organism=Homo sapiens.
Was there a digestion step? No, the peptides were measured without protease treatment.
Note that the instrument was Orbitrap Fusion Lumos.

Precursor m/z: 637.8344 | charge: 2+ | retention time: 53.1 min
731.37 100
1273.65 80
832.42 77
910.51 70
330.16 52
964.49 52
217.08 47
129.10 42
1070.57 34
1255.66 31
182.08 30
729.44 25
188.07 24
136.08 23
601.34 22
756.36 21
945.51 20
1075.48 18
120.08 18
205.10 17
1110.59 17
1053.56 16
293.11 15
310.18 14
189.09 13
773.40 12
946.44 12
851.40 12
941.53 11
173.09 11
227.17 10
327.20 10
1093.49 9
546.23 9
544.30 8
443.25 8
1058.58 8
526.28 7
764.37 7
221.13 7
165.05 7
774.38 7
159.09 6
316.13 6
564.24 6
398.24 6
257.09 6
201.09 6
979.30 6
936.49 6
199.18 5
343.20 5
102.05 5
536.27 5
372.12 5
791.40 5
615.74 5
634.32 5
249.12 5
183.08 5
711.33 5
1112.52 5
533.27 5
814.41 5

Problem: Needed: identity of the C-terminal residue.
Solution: The residue is tryptophan (W).

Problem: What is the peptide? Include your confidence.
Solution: SELLTPTKAEW
Match confidence: confident, 99%
Other contenders: none in contention

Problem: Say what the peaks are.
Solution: 731.37: y6, 832.42: y7, 330.16: b3, 217.08: b2, 1070.57: b10, 945.51: y8, 205.10: y1, 189.09: a2, 941.53: b9, 327.20: int(PTK), 544.30: b5, 443.25: b4, 1058.58: y9, 526.28: b5-H2O, 159.09: imm W, 316.13: y2-H2O, 398.24: int(PTKA), 102.05: imm E, 634.32: y5, 533.27: y4, 814.41: y7-H2O